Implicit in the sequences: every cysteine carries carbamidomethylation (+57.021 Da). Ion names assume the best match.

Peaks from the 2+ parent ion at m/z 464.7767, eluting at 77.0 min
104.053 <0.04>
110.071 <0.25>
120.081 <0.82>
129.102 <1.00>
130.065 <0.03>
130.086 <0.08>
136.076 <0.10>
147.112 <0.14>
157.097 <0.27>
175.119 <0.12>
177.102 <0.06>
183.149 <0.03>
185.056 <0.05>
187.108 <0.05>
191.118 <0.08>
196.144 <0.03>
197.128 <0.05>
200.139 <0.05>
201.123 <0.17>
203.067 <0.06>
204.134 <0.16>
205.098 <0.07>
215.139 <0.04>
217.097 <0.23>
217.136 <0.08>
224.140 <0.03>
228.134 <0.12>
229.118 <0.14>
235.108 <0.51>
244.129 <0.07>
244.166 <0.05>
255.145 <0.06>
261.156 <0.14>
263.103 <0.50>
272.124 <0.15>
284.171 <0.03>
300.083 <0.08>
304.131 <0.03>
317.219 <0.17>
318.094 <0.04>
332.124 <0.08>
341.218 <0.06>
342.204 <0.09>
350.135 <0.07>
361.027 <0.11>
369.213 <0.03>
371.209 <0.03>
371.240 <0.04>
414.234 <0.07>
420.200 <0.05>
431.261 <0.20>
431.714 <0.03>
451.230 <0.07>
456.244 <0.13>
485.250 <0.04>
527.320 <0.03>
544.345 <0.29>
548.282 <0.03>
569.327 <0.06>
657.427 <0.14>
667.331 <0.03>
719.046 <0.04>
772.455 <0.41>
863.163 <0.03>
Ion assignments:
129.102	a2+
772.455	y7+
544.345	y5+
157.097	b2+
431.261	y4+
317.219	y3+
204.134	y2+
272.124	b3+
147.112	y1+
657.427	y6+
456.244	internal-DILN
342.204	internal-DIL
130.086	y1-NH3+
244.129	a3+
414.234	y4-NH3+
341.218	internal-ILN
187.108	y2-NH3+
527.320	y5-NH3+
Peptide: GVDILNLGK (firm)
Calculated monoisotopic mass: 927.5389 Da
Precursor error: -0.1 ppm
Share of listed intensity explained: 42%
Bond coverage: 7 of 8
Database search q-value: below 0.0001
Neutral mass: 927.539 Da

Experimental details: Recorded for this sample: organism: Cuerna striata; material: spermatostyles (pooled from several males); extract: SDS-PAGE gel slice, in-gel tryptic digest; fraction: gel slice 3. Digestion was done with trypsin. Instrument for these spectra: Orbitrap Fusion Lumos.